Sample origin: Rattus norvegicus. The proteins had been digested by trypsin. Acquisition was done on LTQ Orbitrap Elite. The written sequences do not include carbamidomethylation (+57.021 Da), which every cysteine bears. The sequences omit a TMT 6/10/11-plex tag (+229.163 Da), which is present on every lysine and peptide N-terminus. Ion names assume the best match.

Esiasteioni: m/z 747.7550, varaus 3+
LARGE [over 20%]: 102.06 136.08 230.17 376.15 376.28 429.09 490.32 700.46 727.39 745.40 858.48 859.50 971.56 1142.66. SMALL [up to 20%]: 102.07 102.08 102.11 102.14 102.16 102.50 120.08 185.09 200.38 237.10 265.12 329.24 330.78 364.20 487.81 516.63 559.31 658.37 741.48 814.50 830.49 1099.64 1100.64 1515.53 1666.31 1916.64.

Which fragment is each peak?
* 102.06 = immonium E
* 185.09 = internal-SP
* 230.17 = tag ion
* 376.28 = y1
* 490.32 = y2
* 658.37 = b4
* 700.46 = y4
* 745.40 = b5
* 814.50 = y5
* 858.48 = b6
* 971.56 = b7

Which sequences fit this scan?
ADLESLLQSPSGNPLNK
ID confidence: 0.99

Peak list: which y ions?
y1, y2, y4 and y5.

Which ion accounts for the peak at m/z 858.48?
m/z: 858.48 | Ion: b6 | Description: the first 6 residues (ADLESL), charge 1+